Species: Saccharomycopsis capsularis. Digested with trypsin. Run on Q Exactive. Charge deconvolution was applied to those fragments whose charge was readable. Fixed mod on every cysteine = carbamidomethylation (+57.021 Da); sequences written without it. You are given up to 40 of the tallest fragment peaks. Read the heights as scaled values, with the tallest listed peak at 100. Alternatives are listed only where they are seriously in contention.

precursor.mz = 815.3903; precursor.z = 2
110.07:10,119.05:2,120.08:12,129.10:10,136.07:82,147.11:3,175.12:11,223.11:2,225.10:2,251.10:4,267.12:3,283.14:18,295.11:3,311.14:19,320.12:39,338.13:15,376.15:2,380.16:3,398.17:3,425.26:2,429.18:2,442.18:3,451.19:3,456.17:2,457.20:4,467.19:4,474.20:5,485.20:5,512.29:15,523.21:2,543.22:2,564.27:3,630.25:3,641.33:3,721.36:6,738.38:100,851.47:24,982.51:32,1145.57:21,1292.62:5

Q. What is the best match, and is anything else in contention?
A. SSYFYMIPESHIR, confident

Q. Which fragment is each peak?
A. imm(H) = 110.07, imm(F) = 120.08, imm(Y) = 136.07, y1 = 175.12, internal SY-28 = 223.11, internal SH = 225.10, internal SY = 251.10, internal YM-28 = 267.12, internal YF-28 = 283.14, internal YM = 295.11, internal YF = 311.14, b3-18 = 320.12, b3 = 338.13, internal SYF-18 = 380.16, internal SYF = 398.17, y3 = 425.26, internal FYM = 442.18, internal PESH = 451.19, a4 = 457.20, b4-18 = 467.19, internal YFY = 474.20, b4 = 485.20, y4 = 512.29, internal PESHI = 564.27, b5-18 = 630.25, y5 = 641.33, y6-17 = 721.36, y6 = 738.38, y7 = 851.47, y8 = 982.51, y9 = 1145.57

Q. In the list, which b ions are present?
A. b3 and b4.

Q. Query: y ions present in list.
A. y1, y3, y4, y5, y6, y7, y8 and y9.